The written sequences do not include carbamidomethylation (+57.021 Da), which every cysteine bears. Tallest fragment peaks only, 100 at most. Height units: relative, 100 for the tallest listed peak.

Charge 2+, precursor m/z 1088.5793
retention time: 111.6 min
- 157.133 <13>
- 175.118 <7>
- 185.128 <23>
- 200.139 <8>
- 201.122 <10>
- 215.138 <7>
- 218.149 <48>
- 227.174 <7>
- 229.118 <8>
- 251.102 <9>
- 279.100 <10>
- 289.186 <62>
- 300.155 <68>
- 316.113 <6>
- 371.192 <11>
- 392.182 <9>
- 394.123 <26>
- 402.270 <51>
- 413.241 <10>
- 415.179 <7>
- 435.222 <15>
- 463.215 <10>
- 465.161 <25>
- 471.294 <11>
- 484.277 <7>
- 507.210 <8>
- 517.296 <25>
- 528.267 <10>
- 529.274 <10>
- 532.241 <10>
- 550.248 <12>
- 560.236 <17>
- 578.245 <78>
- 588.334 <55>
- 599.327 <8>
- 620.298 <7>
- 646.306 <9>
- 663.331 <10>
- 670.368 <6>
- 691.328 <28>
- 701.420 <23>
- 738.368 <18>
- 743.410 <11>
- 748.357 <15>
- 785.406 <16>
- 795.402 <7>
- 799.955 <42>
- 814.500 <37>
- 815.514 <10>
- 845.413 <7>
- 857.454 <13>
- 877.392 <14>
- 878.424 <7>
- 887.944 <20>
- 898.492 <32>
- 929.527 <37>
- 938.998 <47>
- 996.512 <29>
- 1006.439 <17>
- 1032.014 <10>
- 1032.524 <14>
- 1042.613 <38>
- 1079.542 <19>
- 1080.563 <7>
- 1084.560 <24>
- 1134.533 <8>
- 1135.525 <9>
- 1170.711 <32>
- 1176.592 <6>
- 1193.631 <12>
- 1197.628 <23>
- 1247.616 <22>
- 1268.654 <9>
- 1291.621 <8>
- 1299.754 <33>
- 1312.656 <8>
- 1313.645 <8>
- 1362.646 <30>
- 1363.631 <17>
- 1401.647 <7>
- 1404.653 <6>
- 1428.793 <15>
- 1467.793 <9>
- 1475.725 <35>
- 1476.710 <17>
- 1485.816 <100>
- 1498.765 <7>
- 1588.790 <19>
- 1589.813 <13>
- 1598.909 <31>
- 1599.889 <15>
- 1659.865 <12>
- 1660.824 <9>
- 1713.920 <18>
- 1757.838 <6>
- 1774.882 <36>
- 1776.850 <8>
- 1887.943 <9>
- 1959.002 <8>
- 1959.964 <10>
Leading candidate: LADYDIGEEKLDLIADIAAK
ID confidence: 0.90
PTMs: none | Precursor error: +6.0 ppm | Intensity explained: 78% | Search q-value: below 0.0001
Fragment matches: 1485.816 -> y14, 578.245 -> b5, 300.155 -> b3, 289.186 -> y3, 588.334 -> y6, 402.270 -> y4, 218.149 -> y2, 938.998 -> y17^2, 799.955 -> y15^2, 1042.613 -> y10, 929.527 -> y9, 814.500 -> y8, 1774.882 -> b16, 1475.725 -> b13, 1299.754 -> y12, 1170.711 -> y11, 1598.909 -> y15, 1362.646 -> b12, 996.512 -> y18^2, 691.328 -> b6, 394.123 -> int. DYD, 517.296 -> y5, 465.161 -> int. ADYD, 701.420 -> y7, 185.128 -> b2, 1247.616 -> b11, 887.944 -> b16^2, 1588.790 -> b14, 738.368 -> b13^2, 1713.920 -> y16, 1006.439 -> b9, 560.236 -> b5-H2O, 1428.793 -> y13, 435.222 -> a4, 748.357 -> b7, 1032.524 -> y19^2 iso1, 877.392 -> b8, 157.133 -> a2, 857.454 -> y16^2, 550.248 -> a5, 1659.865 -> b15, 743.410 -> y14^2, 371.192 -> int. ADIA, 663.331 -> a6, 463.215 -> b4, 1032.014 -> y19^2, 413.241 -> int. DLIA, 279.100 -> int. DY, 201.122 -> y2-NH3, 1887.943 -> b17, 251.102 -> int. DY-CO, 392.182 -> int. YDI, 1467.793 -> y14-H2O, 1959.002 -> b18, 507.210 -> int. DYDI, 200.139 -> y2-H2O, 229.118 -> int. DI, 1134.533 -> b10, 227.174 -> int. LI, 415.179 -> int. DIGE, 316.113 -> int. GEE, 1757.838 -> b16-NH3

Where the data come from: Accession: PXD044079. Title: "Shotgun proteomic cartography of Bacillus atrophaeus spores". Organism: Bacillus atrophaeus ATCC 9372. Sample conditions: strain: ATCC 9372; material: spores; extract: SDS-PAGE single band, trypsin digest. The sample was digested using trypsin. Which instrument? Q Exactive HF.